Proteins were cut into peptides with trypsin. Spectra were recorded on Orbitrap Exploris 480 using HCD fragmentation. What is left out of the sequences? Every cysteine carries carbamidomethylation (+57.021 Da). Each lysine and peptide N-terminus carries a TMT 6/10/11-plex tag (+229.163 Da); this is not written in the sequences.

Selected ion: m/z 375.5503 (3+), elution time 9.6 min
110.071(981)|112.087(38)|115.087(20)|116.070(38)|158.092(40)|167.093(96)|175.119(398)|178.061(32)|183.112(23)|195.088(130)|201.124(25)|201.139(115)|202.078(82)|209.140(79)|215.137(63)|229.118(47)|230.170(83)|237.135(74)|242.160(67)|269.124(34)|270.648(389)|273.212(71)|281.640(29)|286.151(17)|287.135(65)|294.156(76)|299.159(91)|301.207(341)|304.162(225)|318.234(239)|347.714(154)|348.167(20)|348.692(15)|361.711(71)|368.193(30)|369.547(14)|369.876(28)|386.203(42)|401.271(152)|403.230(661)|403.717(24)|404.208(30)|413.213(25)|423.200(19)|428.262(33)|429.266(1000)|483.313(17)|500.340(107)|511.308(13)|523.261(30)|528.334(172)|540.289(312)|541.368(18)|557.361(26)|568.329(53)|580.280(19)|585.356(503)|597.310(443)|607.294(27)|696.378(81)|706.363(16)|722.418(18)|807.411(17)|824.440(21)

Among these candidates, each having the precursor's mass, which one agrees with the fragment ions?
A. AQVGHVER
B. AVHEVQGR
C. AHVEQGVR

Option A.

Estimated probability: 99%
Fragment ions: 110.071 -> H immonium | 112.087 -> R-17 immonium | 158.092 -> y1-17 | 167.093 -> internal-GH-28 | 175.119 -> y1 | 195.088 -> internal-GH | 201.124 -> internal-VE-28 | 209.140 -> internal-HV-28 | 229.118 -> internal-VE | 230.170 -> cleaved tag | 237.135 -> internal-HV | 270.648 -> y4^2 | 273.212 -> a1 | 286.151 -> y2-18 | 287.135 -> y2-17 | 294.156 -> internal-VGH | 299.159 -> y5^2 | 301.207 -> b1 | 304.162 -> y2 | 348.692 -> y6^2 | 361.711 -> b5^2 | 369.547 -> parent-18^3 | 369.876 -> parent-17^3 | 386.203 -> y3-17 | 401.271 -> a2 | 403.230 -> y3 | 403.717 -> y7-18^2 | 404.208 -> y7-17^2 | 423.200 -> internal-GHVE | 429.266 -> b2 | 500.340 -> a3 | 511.308 -> b3-17 | 523.261 -> y4-17 | 528.334 -> b3 | 540.289 -> y4 | 557.361 -> a4 | 568.329 -> b4-17 | 580.280 -> y5-17 | 585.356 -> b4 | 597.310 -> y5 | 696.378 -> y6 | 722.418 -> b5 | 807.411 -> y7-17 | 824.440 -> y7